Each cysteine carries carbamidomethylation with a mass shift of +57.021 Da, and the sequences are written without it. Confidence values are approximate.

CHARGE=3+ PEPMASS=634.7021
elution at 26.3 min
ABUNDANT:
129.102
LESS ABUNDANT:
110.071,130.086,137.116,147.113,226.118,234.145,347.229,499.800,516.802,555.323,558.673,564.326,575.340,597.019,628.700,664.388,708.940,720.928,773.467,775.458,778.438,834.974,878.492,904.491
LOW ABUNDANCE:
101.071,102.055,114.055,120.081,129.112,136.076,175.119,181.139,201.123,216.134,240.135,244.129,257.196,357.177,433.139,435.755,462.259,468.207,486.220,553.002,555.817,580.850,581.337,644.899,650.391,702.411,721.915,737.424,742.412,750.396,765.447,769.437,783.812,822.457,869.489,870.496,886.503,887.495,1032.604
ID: [+42.0106]-ADKEKKKKESILDLSK [confident, 99%]
Precursor error: +0.6 ppm
Explained intensity: 82%
Species: Homo sapiens
Observed mass: 1901.084 Da
Order taken from the database: S10-I11
Marked peaks: 102.055 = immonium E | 114.055 = b1 | 129.102 = y1-H2O | 130.086 = y1-NH3 | 147.113 = y1 | 201.123 = internal SI | 216.134 = y2-H2O | 234.145 = y2 | 244.129 = internal DK | 257.196 = internal KK | 347.229 = y3 | 357.177 = b3 | 435.755 = b7^2 | 462.259 = y4 | 468.207 = b4-H2O | 486.220 = b4 | 499.800 = b8^2 | 516.802 = y9^2 | 555.323 = b9-H2O^2 | 555.817 = b9-NH3^2 | 558.673 = y14^3 | 564.326 = b9^2 | 575.340 = y5 | 580.850 = y10^2 | 597.019 = y15^3 | 628.700 = precursor-H2O^3 | 644.899 = y11^2 | 664.388 = b11^2 | 708.940 = y12^2 | 720.928 = b12^2 | 742.412 = b6 | 769.437 = b13-H2O^2 | 773.467 = y13^2 | 775.458 = y7 | 778.438 = b13^2 | 834.974 = b14^2 | 869.489 = b15-H2O^2 | 870.496 = b7 | 878.492 = b15^2 | 886.503 = y8-H2O | 904.491 = y8 | 1032.604 = y9

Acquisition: This one is from Homo sapiens. Sample details: material: cell lysate; method: SILAC, Q Exactive; silac pair: MCF-10A vs MCF-7. Protein digestion was performed with trypsin. Fragmentation was done with HCD.